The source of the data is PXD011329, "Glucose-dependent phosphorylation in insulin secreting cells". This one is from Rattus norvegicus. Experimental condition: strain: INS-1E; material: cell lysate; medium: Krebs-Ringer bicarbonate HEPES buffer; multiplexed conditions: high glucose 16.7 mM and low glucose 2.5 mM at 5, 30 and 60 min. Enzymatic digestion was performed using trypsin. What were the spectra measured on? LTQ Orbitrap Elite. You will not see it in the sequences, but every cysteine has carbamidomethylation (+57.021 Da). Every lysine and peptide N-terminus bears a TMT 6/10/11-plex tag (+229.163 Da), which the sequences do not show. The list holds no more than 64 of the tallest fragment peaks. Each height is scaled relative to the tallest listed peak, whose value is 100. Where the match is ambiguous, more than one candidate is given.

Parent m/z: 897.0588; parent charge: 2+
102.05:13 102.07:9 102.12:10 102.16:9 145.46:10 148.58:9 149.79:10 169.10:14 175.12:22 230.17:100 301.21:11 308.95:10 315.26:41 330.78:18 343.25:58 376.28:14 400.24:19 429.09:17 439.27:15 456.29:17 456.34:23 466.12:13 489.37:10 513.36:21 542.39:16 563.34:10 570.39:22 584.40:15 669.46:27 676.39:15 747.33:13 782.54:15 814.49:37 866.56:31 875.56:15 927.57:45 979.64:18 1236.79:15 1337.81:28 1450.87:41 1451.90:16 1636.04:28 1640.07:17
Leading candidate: LLGATELPIVTPALR - firm
PTMs: only the fixed ones
Intensity explained: 60%
Backbone bonds with an ion: 9 of 14
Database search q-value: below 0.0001
Neutral mass: 1792.103 Da
Order taken from the database: T5-E6, P8-V10, P12-L14
What each peak is: 102.05 = imm(E), 169.10 = int(PA), 175.12 = y1, 230.17 = tag ion, 315.26 = a1, 343.25 = b1, 439.27 = y4-NH3, 456.29 = y4, 456.34 = b2, 513.36 = b3, 584.40 = b4, 814.49 = b6, 866.56 = y8, 927.57 = b7, 979.64 = y9, 1236.79 = b10, 1337.81 = b11, 1450.87 = y14